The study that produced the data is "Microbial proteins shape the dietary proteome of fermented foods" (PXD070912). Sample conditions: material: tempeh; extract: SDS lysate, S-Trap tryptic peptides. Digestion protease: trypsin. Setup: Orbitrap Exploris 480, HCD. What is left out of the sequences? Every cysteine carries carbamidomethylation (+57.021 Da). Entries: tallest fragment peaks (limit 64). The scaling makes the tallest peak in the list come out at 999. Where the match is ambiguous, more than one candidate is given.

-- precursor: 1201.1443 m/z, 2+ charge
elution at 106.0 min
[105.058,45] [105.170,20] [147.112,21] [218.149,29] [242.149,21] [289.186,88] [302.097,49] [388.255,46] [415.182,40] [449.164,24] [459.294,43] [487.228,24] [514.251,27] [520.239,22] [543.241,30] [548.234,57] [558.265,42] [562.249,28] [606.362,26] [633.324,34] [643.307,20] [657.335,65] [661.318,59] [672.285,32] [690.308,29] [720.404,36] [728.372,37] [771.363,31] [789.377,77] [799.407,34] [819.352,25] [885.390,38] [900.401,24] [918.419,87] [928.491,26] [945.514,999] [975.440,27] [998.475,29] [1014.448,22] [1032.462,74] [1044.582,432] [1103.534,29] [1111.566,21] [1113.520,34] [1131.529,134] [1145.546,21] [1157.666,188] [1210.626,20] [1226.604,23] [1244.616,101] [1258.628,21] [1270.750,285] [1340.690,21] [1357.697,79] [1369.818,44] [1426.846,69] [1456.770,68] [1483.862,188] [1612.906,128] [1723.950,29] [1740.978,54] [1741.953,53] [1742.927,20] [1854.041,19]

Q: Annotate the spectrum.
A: 147.112 y(1), 218.149 y(2), 242.149 LQ internal, 289.186 y(3), 302.097 DGE internal, 388.255 y(4), 415.182 DGEL internal, 449.164 FDGE internal, 459.294 y(5), 487.228 PQNF internal, 520.239 a(5), 548.234 b(5), 558.265 PQNFA internal, 606.362 y(6), 633.324 a(6), 643.307 b(6)-H2O, 657.335 PQNFAV internal, 661.318 b(6), 720.404 y(7), 771.363 b(7)-H2O, 789.377 b(7), 900.401 b(8)-H2O, 918.419 b(8), 928.491 y(9)-NH3, 945.514 y(9), 975.440 b(9), 1014.448 b(10)-H2O, 1032.462 b(10), 1044.582 y(10), 1103.534 a(11), 1113.520 b(11)-H2O, 1131.529 b(11), 1157.666 y(11), 1226.604 b(12)-H2O, 1244.616 b(12), 1270.750 y(12), 1357.697 b(13), 1369.818 y(13), 1426.846 y(14), 1456.770 b(14), 1483.862 y(15), 1612.906 y(16), 1723.950 y(17)-NH3, 1854.041 y(18)

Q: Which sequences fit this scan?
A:
1) VFDGELQEGGVLIVPQNFAVAAK (prob. 99%)

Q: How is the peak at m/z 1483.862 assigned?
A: m/z 1483.862: y(15), the last 15 residues (GGVLIVPQNFAVAAK), charge 1+.

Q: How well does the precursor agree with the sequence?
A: The calculated m/z equals 1201.1417; accordingly, the error equals +2.1 ppm.